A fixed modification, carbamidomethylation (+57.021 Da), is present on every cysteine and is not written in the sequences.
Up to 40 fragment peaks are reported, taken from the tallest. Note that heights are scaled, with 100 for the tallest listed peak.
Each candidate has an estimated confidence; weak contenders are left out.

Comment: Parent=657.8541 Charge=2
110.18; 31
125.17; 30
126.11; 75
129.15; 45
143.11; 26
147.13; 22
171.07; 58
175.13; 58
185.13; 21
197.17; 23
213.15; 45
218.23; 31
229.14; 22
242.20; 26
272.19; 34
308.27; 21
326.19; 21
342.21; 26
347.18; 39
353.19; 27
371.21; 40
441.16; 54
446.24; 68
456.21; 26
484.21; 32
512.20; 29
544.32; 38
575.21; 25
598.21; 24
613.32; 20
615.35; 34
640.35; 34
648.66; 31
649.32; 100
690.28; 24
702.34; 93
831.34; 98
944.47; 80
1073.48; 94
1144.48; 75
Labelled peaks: 175.13 -> y1+ +R; 544.32 -> y5+; 615.35 -> y6+ +A; 308.27 -> y6++; 702.34 -> y7+ +S; 831.34 -> y8+ +E; 944.47 -> y9+ +L; 1073.48 -> y10+ +E; 1144.48 -> y11+ +A; 171.07 -> b1+ +[Acetyl]-K; 242.20 -> b2+ +A; 371.21 -> b3+ +E; 484.21 -> b4+ +L; 613.32 -> b5+ +E; 229.14 -> y2-NH3+; 598.21 -> y6-NH3+; 353.19 -> b3-H2O+; 143.11 -> a1+; 456.21 -> a4+ or y4-NH3+; 648.66 -> precursor-H2O++
Top hit: [Acetyl]-KAELESAALNAR [very likely, 90%]
Modifications: acetylation on the N-terminus
Calculated mass: 1313.6939 Da
Bonds covered: 8 of 11
Measured neutral mass: 1313.694 Da

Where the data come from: Species of origin: Salmonella phage SPN3US. The sample: material: cells; medium: M9CA medium with glucose. The digest was prepared with trypsin. Tandem mass spectra were obtained on Orbitrap Fusion Lumos. The fragment scans are low resolution (about ±0.5 m/z).